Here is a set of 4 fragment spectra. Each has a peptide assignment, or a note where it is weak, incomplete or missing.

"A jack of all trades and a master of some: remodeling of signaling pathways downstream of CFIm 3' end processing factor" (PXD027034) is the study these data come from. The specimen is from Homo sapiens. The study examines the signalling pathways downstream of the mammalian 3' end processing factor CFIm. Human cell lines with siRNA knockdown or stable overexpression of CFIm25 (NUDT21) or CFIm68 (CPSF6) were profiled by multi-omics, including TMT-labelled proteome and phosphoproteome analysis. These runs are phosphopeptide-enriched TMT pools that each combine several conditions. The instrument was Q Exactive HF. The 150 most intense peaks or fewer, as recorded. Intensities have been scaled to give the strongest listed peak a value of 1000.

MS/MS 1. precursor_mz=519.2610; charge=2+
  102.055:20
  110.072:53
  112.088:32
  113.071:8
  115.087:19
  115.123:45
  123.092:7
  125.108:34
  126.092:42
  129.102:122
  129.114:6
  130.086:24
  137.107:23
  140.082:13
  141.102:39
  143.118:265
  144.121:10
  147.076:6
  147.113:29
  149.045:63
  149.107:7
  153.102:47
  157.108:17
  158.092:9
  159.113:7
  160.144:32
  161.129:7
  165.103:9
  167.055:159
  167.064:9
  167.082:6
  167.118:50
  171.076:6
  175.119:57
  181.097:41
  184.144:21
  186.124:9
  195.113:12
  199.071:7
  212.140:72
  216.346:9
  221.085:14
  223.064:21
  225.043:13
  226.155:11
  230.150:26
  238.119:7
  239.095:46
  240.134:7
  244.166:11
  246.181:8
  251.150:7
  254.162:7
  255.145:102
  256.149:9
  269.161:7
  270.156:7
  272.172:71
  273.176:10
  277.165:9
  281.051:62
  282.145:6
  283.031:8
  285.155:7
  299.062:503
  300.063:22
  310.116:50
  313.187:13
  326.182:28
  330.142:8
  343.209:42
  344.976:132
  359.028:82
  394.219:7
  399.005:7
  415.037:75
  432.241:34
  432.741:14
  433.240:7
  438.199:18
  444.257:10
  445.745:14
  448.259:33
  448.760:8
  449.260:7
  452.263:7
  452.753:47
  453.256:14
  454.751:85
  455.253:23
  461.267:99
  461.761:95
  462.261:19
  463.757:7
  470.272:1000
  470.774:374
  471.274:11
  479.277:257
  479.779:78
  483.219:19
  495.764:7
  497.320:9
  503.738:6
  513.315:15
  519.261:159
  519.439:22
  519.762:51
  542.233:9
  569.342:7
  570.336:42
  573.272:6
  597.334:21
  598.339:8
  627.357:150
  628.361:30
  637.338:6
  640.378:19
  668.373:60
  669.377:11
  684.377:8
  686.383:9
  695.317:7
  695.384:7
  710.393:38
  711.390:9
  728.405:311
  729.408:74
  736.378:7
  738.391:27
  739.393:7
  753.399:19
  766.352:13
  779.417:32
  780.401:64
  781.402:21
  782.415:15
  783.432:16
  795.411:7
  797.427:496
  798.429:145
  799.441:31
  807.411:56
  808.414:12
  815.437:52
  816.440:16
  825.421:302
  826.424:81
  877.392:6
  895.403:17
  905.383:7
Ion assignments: none
Possible identities: unassigned

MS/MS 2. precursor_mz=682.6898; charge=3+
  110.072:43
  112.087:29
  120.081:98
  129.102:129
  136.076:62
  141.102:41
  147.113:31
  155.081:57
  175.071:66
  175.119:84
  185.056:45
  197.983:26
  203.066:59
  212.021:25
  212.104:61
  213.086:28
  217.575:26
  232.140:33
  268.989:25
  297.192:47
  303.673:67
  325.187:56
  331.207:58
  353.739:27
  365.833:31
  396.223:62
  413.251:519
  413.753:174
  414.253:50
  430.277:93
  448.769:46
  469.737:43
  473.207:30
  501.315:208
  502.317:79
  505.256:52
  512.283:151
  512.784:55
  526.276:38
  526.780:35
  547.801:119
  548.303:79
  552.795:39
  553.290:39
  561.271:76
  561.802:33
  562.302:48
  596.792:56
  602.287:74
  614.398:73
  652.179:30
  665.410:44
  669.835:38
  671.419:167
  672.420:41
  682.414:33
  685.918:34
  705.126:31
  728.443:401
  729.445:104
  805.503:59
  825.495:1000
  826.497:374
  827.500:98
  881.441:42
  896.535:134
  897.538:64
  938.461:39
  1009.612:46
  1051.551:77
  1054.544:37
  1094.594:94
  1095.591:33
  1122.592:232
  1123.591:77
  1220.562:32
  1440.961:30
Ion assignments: none
Possible identities: unassigned

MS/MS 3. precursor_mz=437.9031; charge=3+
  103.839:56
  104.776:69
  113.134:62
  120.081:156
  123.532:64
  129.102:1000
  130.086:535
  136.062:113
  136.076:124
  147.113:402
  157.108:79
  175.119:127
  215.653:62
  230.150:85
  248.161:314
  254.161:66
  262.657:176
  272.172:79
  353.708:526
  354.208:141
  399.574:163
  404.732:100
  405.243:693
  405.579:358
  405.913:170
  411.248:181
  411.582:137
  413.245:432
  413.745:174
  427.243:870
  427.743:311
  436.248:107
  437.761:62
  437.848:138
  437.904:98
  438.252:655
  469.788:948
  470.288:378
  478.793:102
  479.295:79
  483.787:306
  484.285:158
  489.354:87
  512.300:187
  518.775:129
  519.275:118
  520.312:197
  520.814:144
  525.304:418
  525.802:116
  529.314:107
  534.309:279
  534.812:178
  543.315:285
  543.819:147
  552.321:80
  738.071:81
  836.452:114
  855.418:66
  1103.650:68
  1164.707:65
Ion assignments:
- y(1)-H2O, 129.10
- b(7)-H3PO4²⁺, 427.24
- parent-H3PO4³⁺, 405.24
- y(1)-NH3, 130.09
- b(6)-H3PO4²⁺, 353.71
- y(1), 147.11
- parent-H3PO4³⁺ M+1, 405.58
- y(2), 248.16
- b(7)-H3PO4²⁺ M+1, 427.74
- b(8)-H3PO4²⁺, 483.79
- b(9)-H3PO4²⁺, 534.31
- b(9)-H3PO4²⁺ M+1, 534.81
- b(4)²⁺, 262.66
- parent-H3PO4³⁺ M+2, 405.91
- b(8)-H3PO4²⁺ M+1, 484.29
- Imm-F, 120.08
- b(6)-H3PO4²⁺ M+1, 354.21
- y(9)-H3PO4²⁺, 529.31
- parent³⁺, 437.90
- y(2)-H2O, 230.15
- b(2), 254.16
Possible identities: {"RPNRLS(+79.97)FITK": 0.99}
Formula: C55H95N18O17P
Order not fixed by the main ion series: R1-P2, N3-R4, L5-I8

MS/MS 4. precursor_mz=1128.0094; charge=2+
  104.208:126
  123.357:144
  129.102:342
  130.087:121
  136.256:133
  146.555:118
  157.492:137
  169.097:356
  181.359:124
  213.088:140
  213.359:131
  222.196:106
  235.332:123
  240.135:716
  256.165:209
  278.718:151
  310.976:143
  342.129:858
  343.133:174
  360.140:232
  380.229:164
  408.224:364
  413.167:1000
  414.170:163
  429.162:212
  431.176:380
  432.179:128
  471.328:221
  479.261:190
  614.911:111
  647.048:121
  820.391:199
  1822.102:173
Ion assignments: none
Possible identities: not identified